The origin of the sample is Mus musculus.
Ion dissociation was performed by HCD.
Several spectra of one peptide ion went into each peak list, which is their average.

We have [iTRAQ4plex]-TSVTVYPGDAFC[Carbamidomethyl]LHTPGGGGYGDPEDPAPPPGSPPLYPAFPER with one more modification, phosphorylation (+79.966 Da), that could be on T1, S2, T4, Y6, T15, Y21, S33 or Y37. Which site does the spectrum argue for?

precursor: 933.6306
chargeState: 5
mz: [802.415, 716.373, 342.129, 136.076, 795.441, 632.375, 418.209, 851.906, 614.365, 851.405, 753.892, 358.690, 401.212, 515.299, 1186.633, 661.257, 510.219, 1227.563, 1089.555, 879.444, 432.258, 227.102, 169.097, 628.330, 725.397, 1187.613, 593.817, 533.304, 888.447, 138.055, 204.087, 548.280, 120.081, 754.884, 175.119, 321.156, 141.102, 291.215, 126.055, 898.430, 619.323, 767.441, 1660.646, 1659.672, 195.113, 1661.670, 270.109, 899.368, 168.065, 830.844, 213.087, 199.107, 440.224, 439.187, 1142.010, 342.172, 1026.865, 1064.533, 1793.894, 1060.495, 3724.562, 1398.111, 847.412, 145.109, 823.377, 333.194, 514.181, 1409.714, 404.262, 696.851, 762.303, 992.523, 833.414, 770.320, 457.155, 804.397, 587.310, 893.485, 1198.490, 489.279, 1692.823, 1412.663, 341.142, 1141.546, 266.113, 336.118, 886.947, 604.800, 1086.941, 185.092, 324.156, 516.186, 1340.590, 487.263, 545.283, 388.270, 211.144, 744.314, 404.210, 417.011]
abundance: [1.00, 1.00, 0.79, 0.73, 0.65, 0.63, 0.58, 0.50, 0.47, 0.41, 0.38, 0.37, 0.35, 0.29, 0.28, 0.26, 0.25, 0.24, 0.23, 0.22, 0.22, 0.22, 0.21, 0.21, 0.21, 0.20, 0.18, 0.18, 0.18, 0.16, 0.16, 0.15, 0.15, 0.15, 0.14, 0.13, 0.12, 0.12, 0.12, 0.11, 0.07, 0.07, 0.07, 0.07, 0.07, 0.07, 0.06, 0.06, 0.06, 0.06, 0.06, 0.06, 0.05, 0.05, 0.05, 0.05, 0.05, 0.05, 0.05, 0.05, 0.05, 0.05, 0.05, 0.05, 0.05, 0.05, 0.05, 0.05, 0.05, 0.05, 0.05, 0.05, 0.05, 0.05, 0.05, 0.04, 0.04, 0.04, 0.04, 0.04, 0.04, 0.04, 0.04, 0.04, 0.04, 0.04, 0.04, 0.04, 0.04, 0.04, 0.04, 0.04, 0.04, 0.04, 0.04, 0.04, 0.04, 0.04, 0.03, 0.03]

It is S33, and not Y37, that fits y7 at 879.444, y9 at 1089.555 and y10 at 1186.633. Fits S33, not Y21: y15 2+ at 851.405, b23 2+ at 1227.563 and b26 2+ at 1398.111. S33, not T15, is consistent with y15 2+ at 851.405, b23 2+ at 1227.563 and b15 at 1793.894. The position is S33, as in [iTRAQ4plex]-TSVTVYPGDAFC[Carbamidomethyl]LHTPGGGGYGDPEDPAPPPGS[Phospho]PPLYPAFPER.

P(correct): 99%
Ions assigned: imm. F (120.081) | imm. Y (136.076) | int PA-CO (141.102) | cleaved tag (145.109) | int PA (169.097) | y1 (175.119) | int DP-CO (185.092) | int PP (195.113) | int TP (199.107) | int PL (211.144) | int DP (213.087) | int PE (227.102) | int PGD (270.109) | b2 (333.194) | int YGD (336.118) | int PGDA (341.142) | int DPE (342.129) | y6 2+ (358.690) | y3 (401.212) | a3 (404.262) | b3 (432.258) | int PEDP (439.187) | y7 2+ (440.224) | int DPED (457.155) | int PEDPA (510.219) | b4-H2O (515.299) | int PPPGS[Phospho] (516.186) | b4 (533.304) | y9 2+ (545.283) | y4 (548.280) | y10 2+ (593.817) | b5-H2O (614.365) | y5 (619.323) | y11-H3PO4 2+ (628.330) | b5 (632.375) | y6 (716.373) | y14-H3PO4 2+ (753.892) | a6 (767.441) | b6 (795.441) | y15-H3PO4 2+ (802.415) | y15 2+ (851.405) | y15 2+ iso1 (851.906) | y7 (879.444) | y16 2+ (886.947) | b15-H2O 2+ (888.447) | y8 (992.523) | b9 (1064.533) | y9 (1089.555) | b21 2+ (1141.546) | y10 (1186.633) | b23 2+ (1227.563) | b25 2+ (1340.590) | b26 2+ (1398.111) | y13-H3PO4 (1409.714) | b14 (1692.823) | b15 (1793.894)